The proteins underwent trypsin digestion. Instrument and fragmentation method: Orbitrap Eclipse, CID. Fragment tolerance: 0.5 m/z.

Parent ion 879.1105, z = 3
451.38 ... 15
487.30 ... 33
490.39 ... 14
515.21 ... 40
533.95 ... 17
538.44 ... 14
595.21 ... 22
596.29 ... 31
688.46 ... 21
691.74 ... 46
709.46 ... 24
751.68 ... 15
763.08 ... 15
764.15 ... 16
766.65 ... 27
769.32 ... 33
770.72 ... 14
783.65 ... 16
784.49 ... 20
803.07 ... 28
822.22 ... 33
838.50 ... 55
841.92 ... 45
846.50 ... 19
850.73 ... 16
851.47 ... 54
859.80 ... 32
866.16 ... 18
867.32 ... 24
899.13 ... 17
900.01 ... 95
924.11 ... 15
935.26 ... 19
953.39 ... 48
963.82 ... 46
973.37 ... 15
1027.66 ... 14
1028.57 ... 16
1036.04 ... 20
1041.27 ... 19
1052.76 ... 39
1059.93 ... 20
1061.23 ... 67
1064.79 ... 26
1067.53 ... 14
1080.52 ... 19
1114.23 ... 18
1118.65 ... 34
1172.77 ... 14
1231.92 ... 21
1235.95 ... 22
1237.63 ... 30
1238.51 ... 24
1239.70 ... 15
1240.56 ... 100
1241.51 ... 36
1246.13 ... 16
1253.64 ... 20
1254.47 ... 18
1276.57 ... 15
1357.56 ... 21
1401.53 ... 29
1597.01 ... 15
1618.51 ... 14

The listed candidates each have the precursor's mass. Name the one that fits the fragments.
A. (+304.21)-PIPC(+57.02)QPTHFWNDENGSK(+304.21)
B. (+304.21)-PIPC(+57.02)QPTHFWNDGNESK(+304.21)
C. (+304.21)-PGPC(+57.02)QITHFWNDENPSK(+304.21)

The answer is A, (+304.21)-PIPC(+57.02)QPTHFWNDENGSK(+304.21). Number of matched b and y ions: 19 for A, 16 for B and 3 for C.

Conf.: very strong, 99%
Annotated peaks: 451.38 = y1, 487.30 = a2, 515.21 = b2, 538.44 = y2, 595.21 = y3, 691.74 = b9(2+), 709.46 = y4, 769.32 = y10(2+), 838.50 = y5, 841.92 = b11(2+), 953.39 = y6, 963.82 = b13(2+), 1061.23 = y15(2+), 1067.53 = y7, 1080.52 = b7-H2O, 1253.64 = y8, 1254.47 = y8 13C